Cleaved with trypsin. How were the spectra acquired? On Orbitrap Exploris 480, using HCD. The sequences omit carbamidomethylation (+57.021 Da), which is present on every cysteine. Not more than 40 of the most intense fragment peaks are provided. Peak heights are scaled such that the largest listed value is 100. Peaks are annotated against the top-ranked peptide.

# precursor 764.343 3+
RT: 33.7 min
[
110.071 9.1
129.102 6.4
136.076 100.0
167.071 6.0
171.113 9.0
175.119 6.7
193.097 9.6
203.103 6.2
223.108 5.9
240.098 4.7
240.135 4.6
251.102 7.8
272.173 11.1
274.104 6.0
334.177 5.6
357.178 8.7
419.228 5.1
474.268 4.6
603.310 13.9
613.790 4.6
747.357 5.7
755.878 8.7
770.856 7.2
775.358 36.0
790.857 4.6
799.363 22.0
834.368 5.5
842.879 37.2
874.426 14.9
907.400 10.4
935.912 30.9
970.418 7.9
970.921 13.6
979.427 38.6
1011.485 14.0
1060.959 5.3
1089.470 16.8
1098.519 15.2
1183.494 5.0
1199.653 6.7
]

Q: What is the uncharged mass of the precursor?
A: From (m/z − 1.00728) × 3 we get 2290.007 Da.

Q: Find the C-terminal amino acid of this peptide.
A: It is arginine (R).

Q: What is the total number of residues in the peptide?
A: A total of 22 residues.

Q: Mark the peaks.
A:
Y immonium: 136.076
y19(2+): 979.427
y16(2+): 842.879
y7: 775.358
y18(2+): 935.912
y15(2+): 799.363
y21(2+): 1089.470
y10: 1098.519
y8: 874.426
y9: 1011.485
y5: 603.310
y19-NH3(2+): 970.921
y2: 272.173
y17(2+): 907.400
H immonium: 110.071
b2: 171.113
y19-H2O(2+): 970.418
internal-YS: 251.102
y14(2+): 770.856
y1: 175.119
internal-TT: 203.103
internal-SGE: 274.104
internal-YS-CO: 223.108
b3: 334.177
y16-NH3(2+): 834.368
y20(2+): 1060.959
y15-NH3(2+): 790.857
y4: 474.268
y11(2+): 613.790

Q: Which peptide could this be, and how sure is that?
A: LGYSGESGGQEQSHVGDETTPR
Est. probability: 99%

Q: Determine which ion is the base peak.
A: m/z 136.076 is labelled Y immonium, which refers to the immonium ion of tyrosine.

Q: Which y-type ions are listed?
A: y1, y2, y4, y5, y7, y8, y9, y10, y11, y14, y15, y16, y17, y18, y19, y20 and y21.